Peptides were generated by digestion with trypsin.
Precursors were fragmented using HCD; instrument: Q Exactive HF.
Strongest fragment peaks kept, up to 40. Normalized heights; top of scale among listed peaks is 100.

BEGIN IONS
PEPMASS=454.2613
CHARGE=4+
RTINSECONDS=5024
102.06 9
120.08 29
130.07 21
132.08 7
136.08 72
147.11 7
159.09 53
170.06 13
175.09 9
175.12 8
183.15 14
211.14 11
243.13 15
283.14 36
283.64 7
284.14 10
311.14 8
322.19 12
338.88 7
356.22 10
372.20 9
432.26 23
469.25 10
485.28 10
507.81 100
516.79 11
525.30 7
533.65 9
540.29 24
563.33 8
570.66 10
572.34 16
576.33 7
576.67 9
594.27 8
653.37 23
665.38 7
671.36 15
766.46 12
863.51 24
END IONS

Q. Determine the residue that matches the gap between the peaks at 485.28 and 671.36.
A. The difference is 186.08, which corresponds to tryptophan (W), residue mass 186.08.

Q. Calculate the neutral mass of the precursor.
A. By the relation M = (m/z − 1.00728) × 4, M is 1813.016 Da.

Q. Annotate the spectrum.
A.
507.81,y8++
159.09,Imm-W
120.08,Imm-F
572.34,y9++
671.36,b5+
485.28,b4+
533.65,y12+++
102.06,Imm-E
576.67,y13+++ isotope
372.20,b3+
563.33,y9-H2O++
175.12,y1+
665.38,y10++
338.88,y8+++
576.33,y13+++

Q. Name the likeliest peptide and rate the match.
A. {"SQRLWEPLRVVFQR": 0.99}

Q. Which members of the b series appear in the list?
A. b3, b4 and b5.